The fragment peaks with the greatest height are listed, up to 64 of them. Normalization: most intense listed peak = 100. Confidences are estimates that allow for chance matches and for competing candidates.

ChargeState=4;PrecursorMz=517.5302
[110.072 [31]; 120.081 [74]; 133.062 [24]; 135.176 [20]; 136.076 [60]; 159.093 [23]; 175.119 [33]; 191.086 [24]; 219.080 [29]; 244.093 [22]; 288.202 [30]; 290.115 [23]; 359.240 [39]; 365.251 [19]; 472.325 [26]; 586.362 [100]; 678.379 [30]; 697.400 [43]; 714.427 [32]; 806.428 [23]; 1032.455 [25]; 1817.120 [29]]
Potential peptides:
* M[+15.9949]AALC[+57.0215]PHKFPAIQNLALR	probable
Precursor error: -0.0 ppm; Backbone bonds with an ion: 8 of 17; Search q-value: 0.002; Source protein: Monocyte differentiation antigen CD14 (CD14, P08571); Organism: Homo sapiens; Neutral mass: 2066.092 Da; Cleavage: one end was not made by the enzyme; Residues the ladder does not order: M1-A2, L4-I12
Assigned peaks: 110.07 imm(H), 120.08 imm(F), 175.12 y1, 191.09 a2, 219.08 b2, 288.20 y2, 290.12 b3, 359.24 y3, 472.33 y4, 586.36 y5, 697.40 y6-17, 714.43 y6

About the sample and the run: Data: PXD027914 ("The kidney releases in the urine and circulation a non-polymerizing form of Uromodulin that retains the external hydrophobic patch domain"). The material is from Homo sapiens. Experimental condition: material: urine; method: Orbitrap Exploris 480, FAIMS 3 compensation voltages, 180 min gradient. Digestion was done with trypsin. Fragmentation type: HCD.